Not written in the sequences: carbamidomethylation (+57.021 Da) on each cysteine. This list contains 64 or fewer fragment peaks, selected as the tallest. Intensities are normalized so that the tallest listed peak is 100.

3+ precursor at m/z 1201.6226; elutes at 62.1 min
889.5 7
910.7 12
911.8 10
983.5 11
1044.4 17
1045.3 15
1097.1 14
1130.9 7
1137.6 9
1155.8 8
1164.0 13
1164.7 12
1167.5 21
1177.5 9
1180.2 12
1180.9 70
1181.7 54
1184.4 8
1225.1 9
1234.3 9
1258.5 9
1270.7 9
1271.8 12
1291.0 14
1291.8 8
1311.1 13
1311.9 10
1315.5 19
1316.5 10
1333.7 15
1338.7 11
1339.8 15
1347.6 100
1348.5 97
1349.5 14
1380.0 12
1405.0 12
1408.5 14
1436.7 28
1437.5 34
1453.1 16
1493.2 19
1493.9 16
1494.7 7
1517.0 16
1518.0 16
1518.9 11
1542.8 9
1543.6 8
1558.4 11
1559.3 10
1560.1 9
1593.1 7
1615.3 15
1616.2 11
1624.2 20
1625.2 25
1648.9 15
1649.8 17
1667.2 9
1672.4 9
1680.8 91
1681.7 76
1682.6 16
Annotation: 910.7 = y8; 1137.6 = y11 +GGI; 889.5 = y16^2+; 1044.4 = y19^2+ +PLV; 1167.5 = y21^2+ +M(ox)V; 1493.2 = y28^2+; 983.5 = b10; 1270.7 = b13 +GDD; 1291.0 = b25^2+; 1347.6 = b26^2+ +I; 1517.0 = b29^2+ +PLE; 1680.8 = b32^2+ +TLI
Call: DVTGFVLGGHGDDM(ox)VPLVRYSYAGGIPLETLIPK
Match confidence: 0.90
Formula: C164H256N40O49S
Mass error: -0.9 ppm
Intensity explained: 26%
From protein: Malate dehydrogenase (mdh, P49814)
Position in protein: 171-204
Neutral mass: 3601.846 Da

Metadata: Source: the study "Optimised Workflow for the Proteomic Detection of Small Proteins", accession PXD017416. The sample analysed here came from Bacillus subtilis subsp. subtilis str. 168. Sample conditions: strain: 168 trp+; material: cells (intracellular proteins); extract: Lys-C digest; method: LTQ Orbitrap Elite, CID. Fragmentation technique: CID. Expect fragment mass errors of up to 0.5 m/z.